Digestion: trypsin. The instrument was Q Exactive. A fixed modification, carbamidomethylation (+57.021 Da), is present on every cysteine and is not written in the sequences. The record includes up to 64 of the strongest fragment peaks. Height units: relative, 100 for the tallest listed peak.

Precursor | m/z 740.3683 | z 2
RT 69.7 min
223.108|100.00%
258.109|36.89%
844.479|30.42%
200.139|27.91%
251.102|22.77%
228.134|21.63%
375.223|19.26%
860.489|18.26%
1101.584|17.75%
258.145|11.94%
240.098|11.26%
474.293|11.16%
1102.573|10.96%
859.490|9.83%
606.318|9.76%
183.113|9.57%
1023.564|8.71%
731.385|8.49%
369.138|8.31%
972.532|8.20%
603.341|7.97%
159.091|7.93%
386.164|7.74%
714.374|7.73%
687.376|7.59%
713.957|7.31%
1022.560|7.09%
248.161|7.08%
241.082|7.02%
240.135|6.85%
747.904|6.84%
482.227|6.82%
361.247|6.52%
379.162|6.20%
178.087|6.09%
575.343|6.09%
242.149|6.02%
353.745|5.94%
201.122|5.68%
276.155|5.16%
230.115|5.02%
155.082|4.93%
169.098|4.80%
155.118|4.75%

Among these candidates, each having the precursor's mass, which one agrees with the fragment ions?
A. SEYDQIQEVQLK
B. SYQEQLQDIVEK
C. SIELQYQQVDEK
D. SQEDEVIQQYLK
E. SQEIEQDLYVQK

Selected: B, SYQEQLQDIVEK. Matching b and y ions: 0 for A, 9 for B, 2 for C, 0 for D and 0 for E.

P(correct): 99%
Labelled peaks: 223.108: a2 | 230.115: internal QE-CO | 240.098: internal QE-H2O | 242.149: internal QL | 251.102: b2 | 258.109: internal QE | 258.145: y2-H2O | 276.155: y2 | 375.223: y3 | 379.162: b3 | 386.164: internal QEQ | 603.341: y5 | 606.318: y10-H2O^2 | 714.374: y6-NH3 | 731.385: y6 | 844.479: y7 | 972.532: y8 | 1101.584: y9